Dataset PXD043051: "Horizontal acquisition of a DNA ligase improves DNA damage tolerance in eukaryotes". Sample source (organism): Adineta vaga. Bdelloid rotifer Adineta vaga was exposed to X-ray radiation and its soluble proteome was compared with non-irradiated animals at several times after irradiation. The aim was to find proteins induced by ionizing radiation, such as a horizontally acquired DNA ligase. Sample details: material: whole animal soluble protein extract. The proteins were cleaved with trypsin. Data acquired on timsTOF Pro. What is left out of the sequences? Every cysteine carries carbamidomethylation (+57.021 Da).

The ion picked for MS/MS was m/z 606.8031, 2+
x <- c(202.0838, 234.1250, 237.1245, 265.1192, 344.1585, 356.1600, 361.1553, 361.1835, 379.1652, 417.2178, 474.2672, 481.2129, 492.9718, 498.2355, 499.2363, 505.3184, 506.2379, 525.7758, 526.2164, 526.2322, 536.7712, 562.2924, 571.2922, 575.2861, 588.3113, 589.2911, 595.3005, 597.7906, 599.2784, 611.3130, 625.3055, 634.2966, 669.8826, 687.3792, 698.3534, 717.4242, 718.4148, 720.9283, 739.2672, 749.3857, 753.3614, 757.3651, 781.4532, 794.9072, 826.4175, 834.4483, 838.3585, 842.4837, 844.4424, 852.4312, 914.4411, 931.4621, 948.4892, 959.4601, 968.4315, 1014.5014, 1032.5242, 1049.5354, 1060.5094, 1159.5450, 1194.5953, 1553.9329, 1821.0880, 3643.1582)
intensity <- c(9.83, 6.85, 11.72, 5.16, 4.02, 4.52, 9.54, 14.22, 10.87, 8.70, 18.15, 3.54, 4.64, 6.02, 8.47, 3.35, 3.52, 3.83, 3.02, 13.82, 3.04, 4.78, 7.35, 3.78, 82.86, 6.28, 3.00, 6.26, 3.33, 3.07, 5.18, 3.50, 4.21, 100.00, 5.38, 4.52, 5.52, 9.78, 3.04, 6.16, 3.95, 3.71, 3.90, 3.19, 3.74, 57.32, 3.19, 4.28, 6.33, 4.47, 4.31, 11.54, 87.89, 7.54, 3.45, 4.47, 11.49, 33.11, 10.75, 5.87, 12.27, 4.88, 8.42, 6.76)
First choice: YTNFVNIGER, probability 0.99
Mods: none | Molecular formula: C54H81N15O17 | Monoisotopic mass: 1211.5935 Da | Mass error: -1.5 ppm | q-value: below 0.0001 | Observed mass: 1211.592 Da
Peak labels: a2 (237.1245), b2 (265.1192), y3-NH3 (344.1585), b3-H2O (361.1553), y3 (361.1835), b3 (379.1652), y4 (474.2672), a4 (498.2355), b4 (526.2322), y5-NH3 (571.2922), y5 (588.3113), p-H2O^2 (597.7906), b5 (625.3055), y6 (687.3792), y7 (834.4483), b7 (852.4312), y8-NH3 (931.4621), y8 (948.4892), y9-NH3 (1032.5242), y9 (1049.5354)